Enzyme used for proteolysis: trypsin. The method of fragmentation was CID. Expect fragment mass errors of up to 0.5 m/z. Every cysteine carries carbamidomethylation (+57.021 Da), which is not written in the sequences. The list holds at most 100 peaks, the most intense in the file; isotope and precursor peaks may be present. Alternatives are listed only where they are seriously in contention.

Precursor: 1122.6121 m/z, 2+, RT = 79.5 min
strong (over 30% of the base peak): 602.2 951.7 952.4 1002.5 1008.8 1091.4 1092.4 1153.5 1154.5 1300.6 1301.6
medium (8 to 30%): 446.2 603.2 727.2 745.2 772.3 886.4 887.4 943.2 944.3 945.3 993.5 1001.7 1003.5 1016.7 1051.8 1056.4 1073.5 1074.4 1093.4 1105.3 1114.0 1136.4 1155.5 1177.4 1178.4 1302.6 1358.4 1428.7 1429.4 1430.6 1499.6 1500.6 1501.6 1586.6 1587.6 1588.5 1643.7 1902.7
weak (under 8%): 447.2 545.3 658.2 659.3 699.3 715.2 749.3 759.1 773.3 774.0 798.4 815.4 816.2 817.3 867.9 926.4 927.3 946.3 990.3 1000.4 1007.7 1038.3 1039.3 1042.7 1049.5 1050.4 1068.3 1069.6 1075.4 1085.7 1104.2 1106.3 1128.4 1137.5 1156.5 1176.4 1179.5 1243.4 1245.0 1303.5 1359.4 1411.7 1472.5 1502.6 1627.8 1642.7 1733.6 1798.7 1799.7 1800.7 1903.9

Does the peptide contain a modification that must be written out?
Nope.

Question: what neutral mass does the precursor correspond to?
A neutral mass of 2243.210 Da follows from (m/z − 1.00728) × 2.

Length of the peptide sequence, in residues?
Length: 23 residues.

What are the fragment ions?
* 446.2 = y4
* 447.2 = y4 iso1
* 545.3 = y5
* 602.2 = y6
* 603.2 = y6 iso1
* 658.2 = b7
* 659.3 = b7 iso1
* 715.2 = y7
* 727.2 = b8-H2O
* 745.2 = b8
* 772.3 = y8
* 773.3 = y8 iso1
* 798.4 = b9-H2O
* 816.2 = b9
* 886.4 = y9
* 926.4 = b10-H2O
* 944.3 = b10
* 945.3 = b10 iso1
* 951.7 = y19^2
* 1002.5 = y20^2
* 1056.4 = y11
* 1073.5 = b11-H2O
* 1091.4 = b11
* 1092.4 = b11 iso1
* 1153.5 = y12
* 1154.5 = y12 iso1
* 1300.6 = y13
* 1301.6 = y13 iso1
* 1411.7 = y14-NH3
* 1428.7 = y14
* 1472.5 = b15
* 1499.6 = y15
* 1642.7 = b17
* 1798.7 = b19
* 1799.7 = b19 iso1

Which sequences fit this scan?
1) AAVTPAFSAQFPGLNGLGVSLAR	very high

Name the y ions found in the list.
y4, y5, y6, y7, y8, y9, y11, y12, y13, y14, y15, y19 and y20.

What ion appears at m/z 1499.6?
m/z 1499.6 is assigned as y15, that is, the last 15 residues (AQFPGLNGLGVSLAR), charge 1+.